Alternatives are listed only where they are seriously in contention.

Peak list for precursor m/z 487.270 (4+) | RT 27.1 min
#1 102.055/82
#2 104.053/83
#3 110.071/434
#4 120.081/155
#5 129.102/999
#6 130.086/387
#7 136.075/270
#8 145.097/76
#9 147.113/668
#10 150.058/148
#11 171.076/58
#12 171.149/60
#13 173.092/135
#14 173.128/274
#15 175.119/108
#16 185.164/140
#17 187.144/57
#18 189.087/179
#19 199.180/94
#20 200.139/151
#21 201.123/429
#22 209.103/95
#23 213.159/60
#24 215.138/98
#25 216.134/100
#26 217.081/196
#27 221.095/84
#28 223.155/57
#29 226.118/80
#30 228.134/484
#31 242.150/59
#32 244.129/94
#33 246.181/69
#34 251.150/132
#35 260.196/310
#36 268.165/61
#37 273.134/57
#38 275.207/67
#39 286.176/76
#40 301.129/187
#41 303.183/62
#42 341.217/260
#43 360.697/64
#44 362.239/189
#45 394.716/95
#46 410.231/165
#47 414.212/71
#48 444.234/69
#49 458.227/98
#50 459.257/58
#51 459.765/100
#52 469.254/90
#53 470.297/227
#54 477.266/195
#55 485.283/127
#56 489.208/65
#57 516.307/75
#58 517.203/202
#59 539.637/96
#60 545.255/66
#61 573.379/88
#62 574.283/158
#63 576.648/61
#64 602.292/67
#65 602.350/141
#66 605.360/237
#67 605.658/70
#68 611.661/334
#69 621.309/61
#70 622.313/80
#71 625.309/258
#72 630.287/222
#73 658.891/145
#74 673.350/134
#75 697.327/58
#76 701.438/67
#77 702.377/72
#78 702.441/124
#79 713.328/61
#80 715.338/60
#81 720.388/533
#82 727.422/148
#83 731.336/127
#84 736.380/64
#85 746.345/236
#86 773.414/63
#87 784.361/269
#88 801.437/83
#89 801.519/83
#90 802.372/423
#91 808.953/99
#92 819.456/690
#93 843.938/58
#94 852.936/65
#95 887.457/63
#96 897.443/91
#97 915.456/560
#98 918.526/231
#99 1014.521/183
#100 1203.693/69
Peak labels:
* 102.055 = immonium E
* 110.071 = immonium H
* 129.102 = y1-H2O
* 130.086 = y1-NH3
* 136.075 = immonium Y
* 145.097 = int. TA-CO
* 147.113 = y1
* 173.092 = int. TA
* 173.128 = a2
* 185.164 = int. LV-CO
* 187.144 = int. LT-CO
* 189.087 = int. SE-CO
* 201.123 = b2
* 213.159 = int. LV
* 215.138 = int. LT
* 216.134 = int. SK
* 217.081 = int. SE
* 223.155 = int. HL-CO
* 244.129 = int. DK
* 251.150 = int. HL
* 268.165 = int. LTA-H2O
* 273.134 = int. YH-CO
* 275.207 = y2
* 286.176 = int. LTA
* 301.129 = int. YH
* 303.183 = y5^2+
* 360.697 = y6^2+
* 362.239 = y3
* 410.231 = y7^2+
* 414.212 = int. YHL
* 458.227 = b8^2+
* 459.257 = y4-H2O
* 459.765 = y8^2+
* 477.266 = y4
* 485.283 = y13^3+
* 516.307 = y9^2+
* 517.203 = int. SEYH
* 539.637 = y14^3+
* 602.292 = a5
* 602.350 = y11^2+
* 605.360 = y5
* 611.661 = y16^3+
* 630.287 = b5
* 658.891 = y12^2+
* 702.377 = y6-H2O
* 720.388 = y6
* 727.422 = y13^2+
* 801.437 = y7-H2O
* 808.953 = y14^2+
* 819.456 = y7
* 887.457 = a8
* 897.443 = b8-H2O
* 915.456 = b8
* 918.526 = y8
* 1203.693 = y11
Candidates, best first:
#1 ISEYHLTALVVDKDSKK 99%
Theoretical neutral mass: 1945.0520 Da; Matched intensity: 65%; Backbone bonds with an ion: 15 of 16; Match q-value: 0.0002; Residues whose order the peaks leave open: T7-A8

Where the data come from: Peptides were produced with trypsin as the protease. The spectra were recorded on Q Exactive HF-X.